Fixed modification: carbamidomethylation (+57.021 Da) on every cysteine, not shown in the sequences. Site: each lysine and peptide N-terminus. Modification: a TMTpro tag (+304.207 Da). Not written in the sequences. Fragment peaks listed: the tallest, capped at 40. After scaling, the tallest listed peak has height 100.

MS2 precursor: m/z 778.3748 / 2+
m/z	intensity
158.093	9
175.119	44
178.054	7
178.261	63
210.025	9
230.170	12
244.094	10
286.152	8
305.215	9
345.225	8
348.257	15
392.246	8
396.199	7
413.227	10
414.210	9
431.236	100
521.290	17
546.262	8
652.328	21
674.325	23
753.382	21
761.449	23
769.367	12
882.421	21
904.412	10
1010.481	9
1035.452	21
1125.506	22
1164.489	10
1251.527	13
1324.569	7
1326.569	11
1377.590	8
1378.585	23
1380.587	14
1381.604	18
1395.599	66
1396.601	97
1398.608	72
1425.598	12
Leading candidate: SEMTEQDQQR, confident
Elemental formula: C55[13C]7H103N17[15N]2O25S
Calculated monoisotopic mass: 1554.7269 Da
Explained intensity: 45%
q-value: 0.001
Protein's organism: Mus musculus
Precursor neutral mass: 1554.735 Da
Termini: one end was not made by the enzyme
Order not fixed by the main ion series: none
Fragment annotation:
158.093	9	y1-17
175.119	44	y1
178.054	7	unassigned
178.261	63	unassigned
210.025	9	unassigned
230.170	12	unassigned
244.094	10	int. QD
286.152	8	y2-17
305.215	9	whole tag
345.225	8	unassigned
348.257	15	unassigned
392.246	8	b1
396.199	7	unassigned
413.227	10	y3-18
414.210	9	y3-17
431.236	100	y3
521.290	17	b2
546.262	8	y4
652.328	21	b3
674.325	23	y5
753.382	21	b4
761.449	23	unassigned
769.367	12	precursor-18^2
882.421	21	b5
904.412	10	y7
1010.481	9	b6
1035.452	21	y8
1125.506	22	b7
1164.489	10	y9
1251.527	13	unassigned
1324.569	7	unassigned
1326.569	11	unassigned
1377.590	8	unassigned
1378.585	23	unassigned
1380.587	14	unassigned
1381.604	18	unassigned
1395.599	66	unassigned
1396.601	97	unassigned
1398.608	72	unassigned
1425.598	12	unassigned

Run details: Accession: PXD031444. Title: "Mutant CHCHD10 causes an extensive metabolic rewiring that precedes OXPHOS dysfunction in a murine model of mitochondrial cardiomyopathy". The analysed material came from Mus musculus. Sample details: material: heart. The peptides come from proteins digested with trypsin. Spectra were acquired by HCD fragmentation; the instrument was Orbitrap Fusion Lumos.